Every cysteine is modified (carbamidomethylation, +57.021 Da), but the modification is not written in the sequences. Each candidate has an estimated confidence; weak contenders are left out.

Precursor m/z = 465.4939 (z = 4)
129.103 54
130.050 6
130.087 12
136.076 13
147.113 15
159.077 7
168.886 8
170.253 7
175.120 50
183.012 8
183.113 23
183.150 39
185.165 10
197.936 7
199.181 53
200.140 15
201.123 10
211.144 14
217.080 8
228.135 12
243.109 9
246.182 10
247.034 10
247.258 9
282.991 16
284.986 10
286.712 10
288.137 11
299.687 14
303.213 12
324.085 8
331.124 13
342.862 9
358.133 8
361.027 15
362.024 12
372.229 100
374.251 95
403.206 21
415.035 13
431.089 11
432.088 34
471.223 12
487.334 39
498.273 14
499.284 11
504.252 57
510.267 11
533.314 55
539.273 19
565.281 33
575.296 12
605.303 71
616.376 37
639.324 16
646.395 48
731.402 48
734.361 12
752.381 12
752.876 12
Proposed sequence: LNQDIKEESADEIAKR (0.99)
Molecular formula: C77H131N23O30
Mass error: +1.8 ppm
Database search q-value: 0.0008
Source protein: Holliday junction branch migration complex subunit RuvB (ruvB, Q9ZM57)
Location: 198-213
Observed mass: 1857.946 Da
Order not shown by the fragments: L1-N2, I5-A10
Peak labels:
y3	374.251
y1	175.120
y6	731.402
y4	487.334
y5	616.376
y10-H2O 2+	565.281
a2	200.140
y5-H2O 2+	299.687
b2	228.135
y13 2+ iso1	752.876
b4	471.223
y13 2+	752.381
y2	303.213
internal-NQD	358.133

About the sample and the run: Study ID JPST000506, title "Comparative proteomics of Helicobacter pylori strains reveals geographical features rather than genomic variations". Digestion was done with trypsin.